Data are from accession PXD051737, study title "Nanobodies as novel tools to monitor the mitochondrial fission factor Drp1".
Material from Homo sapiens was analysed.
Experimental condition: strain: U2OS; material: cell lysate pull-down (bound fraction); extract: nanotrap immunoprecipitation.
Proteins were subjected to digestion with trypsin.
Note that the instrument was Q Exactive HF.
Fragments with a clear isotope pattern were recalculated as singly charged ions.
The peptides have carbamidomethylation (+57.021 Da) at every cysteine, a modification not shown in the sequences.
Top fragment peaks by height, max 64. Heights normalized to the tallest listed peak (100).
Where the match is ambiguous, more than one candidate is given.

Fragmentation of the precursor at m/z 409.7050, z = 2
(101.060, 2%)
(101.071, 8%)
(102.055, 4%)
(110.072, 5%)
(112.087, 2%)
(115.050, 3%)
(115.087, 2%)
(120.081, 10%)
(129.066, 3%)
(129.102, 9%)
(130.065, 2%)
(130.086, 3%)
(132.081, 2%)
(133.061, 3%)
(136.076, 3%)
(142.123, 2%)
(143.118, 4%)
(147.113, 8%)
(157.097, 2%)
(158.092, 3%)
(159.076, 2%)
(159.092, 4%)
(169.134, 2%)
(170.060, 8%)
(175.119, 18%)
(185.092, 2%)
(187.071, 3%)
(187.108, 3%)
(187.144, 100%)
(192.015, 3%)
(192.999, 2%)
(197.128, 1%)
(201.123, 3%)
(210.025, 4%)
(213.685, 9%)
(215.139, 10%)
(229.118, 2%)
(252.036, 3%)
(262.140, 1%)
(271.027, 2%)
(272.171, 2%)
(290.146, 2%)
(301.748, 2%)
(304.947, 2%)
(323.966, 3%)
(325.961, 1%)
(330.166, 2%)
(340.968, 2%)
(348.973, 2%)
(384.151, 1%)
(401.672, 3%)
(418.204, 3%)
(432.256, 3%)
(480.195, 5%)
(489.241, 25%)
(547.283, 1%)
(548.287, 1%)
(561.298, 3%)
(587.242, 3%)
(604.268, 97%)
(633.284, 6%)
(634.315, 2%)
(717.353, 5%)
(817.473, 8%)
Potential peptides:
  TLDAQDR | very strong
Mods: none | Formula: C32H55N11O14 | Mass error: +3.0 ppm | Bonds covered: 6 of 6 | Source protein: 182 kDa tankyrase-1-binding protein (TNKS1BP1, Q9C0C2) | Protein's organism: Homo sapiens | Precursor neutral mass: 817.395 Da
Fragment matches: {"175.119": "y1", "290.146": "y2", "418.204": "y3", "489.241": "y4", "604.268": "y5", "717.353": "y6", "215.139": "b2", "330.166": "b3", "158.092": "y1-NH3", "587.242": "y5-NH3", "197.128": "b2-H2O", "187.144": "a2", "159.076": "int. DA-CO", "187.071": "int. DA", "201.123": "int. LD-CO", "229.118": "int. LD", "101.071": "Q immonium", "112.087": "R-NH3 immonium"}